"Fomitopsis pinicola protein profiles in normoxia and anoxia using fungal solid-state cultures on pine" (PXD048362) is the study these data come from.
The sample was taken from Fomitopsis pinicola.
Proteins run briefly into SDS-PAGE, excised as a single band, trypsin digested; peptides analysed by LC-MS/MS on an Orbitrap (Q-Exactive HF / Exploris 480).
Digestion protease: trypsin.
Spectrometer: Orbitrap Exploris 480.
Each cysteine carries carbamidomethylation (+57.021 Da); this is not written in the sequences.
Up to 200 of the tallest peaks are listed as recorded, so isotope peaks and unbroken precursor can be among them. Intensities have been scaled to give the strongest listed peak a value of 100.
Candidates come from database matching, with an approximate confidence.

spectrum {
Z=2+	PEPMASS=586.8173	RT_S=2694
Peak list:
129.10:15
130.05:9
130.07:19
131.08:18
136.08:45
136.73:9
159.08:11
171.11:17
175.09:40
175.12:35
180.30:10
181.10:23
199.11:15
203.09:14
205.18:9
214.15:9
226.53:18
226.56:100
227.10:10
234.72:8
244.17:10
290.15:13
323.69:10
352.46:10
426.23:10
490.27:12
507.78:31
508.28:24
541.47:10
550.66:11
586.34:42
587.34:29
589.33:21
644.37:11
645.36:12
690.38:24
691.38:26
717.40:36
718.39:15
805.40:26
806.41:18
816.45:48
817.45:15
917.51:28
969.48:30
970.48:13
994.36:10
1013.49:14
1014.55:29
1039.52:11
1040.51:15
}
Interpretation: SAPTVQSLVDR - 0.99
Modified residues: none
Elemental formula: C49H85N15O18
Calculated mass: 1171.6197 Da
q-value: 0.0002
From protein: Proteasome subunit alpha type (FOMPIDRAFT_1022685, S8FND5)
Labelled peaks:
  175.12 y1
  290.15 y2
  589.33 y5
  717.40 y6
  816.45 y7
  917.51 y8
  1014.55 y9
  507.78 y9++
  159.08 b2
  131.08 a2
  426.23 PTVQ internal
  508.28 y9++ 13C
  817.45 y7 13C